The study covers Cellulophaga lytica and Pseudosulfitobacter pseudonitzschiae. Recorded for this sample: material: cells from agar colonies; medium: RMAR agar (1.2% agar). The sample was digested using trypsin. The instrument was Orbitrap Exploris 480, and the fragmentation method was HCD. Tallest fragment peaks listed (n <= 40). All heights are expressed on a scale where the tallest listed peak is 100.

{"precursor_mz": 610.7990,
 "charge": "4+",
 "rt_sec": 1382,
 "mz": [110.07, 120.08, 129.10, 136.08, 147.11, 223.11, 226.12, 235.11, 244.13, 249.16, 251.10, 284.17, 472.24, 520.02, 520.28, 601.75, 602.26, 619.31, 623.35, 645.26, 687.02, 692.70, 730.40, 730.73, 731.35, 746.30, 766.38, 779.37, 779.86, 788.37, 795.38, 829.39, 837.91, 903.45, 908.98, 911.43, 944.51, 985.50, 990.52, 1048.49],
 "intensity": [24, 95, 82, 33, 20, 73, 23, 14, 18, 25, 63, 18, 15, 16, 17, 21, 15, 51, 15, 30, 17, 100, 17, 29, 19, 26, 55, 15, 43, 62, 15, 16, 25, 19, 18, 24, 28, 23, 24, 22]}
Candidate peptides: {"DKIDFFVNNNGKHSVDYYHK": "99%"}
Mass error: +2.5 ppm | Share of listed intensity explained: 52% | Backbone bonds with an ion: 10 of 19 | Residues whose order the peaks leave open: D1-K2, I3-D4, N9-K12, S14-Y18
Fragment assignments: 120.08 = Imm-F, 129.10 = y1-H2O, 788.37 = y13^2+, 766.38 = b6, 619.31 = b5, 779.86 = y13-NH3^2+, 136.08 = Imm-Y, 837.91 = y14^2+, 110.07 = Imm-H, 911.43 = y7, 226.12 = b2-H2O, 1048.49 = y8, 147.11 = y1, 731.35 = y12^2+, 244.13 = b2, 284.17 = y2, 829.39 = y14-NH3^2+, 779.37 = y13-H2O^2+, 472.24 = b4